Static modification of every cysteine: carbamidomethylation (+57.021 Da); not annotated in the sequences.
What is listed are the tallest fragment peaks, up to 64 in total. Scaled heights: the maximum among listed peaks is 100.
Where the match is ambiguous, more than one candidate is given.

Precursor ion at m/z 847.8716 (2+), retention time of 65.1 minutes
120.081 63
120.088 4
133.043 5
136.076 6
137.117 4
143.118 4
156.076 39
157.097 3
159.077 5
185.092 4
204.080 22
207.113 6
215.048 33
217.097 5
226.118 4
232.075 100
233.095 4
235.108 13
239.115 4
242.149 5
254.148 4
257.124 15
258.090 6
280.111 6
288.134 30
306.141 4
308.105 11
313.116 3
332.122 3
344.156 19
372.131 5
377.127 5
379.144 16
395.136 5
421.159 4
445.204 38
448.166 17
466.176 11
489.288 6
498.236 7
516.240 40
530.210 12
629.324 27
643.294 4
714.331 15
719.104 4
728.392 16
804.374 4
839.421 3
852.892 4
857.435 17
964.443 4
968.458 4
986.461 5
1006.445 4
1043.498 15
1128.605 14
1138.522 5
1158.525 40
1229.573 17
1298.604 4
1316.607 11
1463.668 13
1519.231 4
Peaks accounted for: 156.076 y1 +H; 257.124 y2 +T; 344.156 y3 +S; 445.204 y4 +T; 516.240 y5 +A; 629.324 y6 +L; 728.392 y7 +V; 857.435 y8 +E; 1043.498 y10 +GE; 1158.525 y11 +N[Deamidated]; 1229.573 y12 +A; 1463.668 y14 +FS; 232.075 b2 +AC; 379.144 b3 +F; 466.176 b4 +S; 239.115 y2-H2O; 839.421 y8-H2O; 448.166 b4-H2O; 204.080 a2; 159.077 internal SA; 207.113 internal FS-CO; 217.097 internal FS-H2O; 235.108 internal FS; 280.111 internal CF-CO; 308.105 internal CF; 377.127 internal CFS-H2O; 395.136 internal CFS; 120.081 imm(F); 133.043 imm(C(cam))
Hits:
1. ACFSAN[Deamidated]GEEVLATSTH	0.99
Elemental formula: C70H107N19O28S | Calculated monoisotopic mass: 1693.7254 Da | Precursor mass error: +1.9 ppm | Intensity explained: 71% | Bond coverage: 13 of 15 | Protein: U3 small nucleolar RNA-associated protein 18 homolog (UTP18, Q9Y5J1) | Residues: 301-316 | Observed mass: 1693.729 Da

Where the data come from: Origin (species): Homo sapiens. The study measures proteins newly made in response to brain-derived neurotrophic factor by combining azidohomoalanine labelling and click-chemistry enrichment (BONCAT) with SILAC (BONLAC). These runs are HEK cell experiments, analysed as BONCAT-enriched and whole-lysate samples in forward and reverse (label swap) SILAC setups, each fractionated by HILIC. Sample details: material: cultured cells; fraction: HILIC fraction 11. Fragmentation: HCD.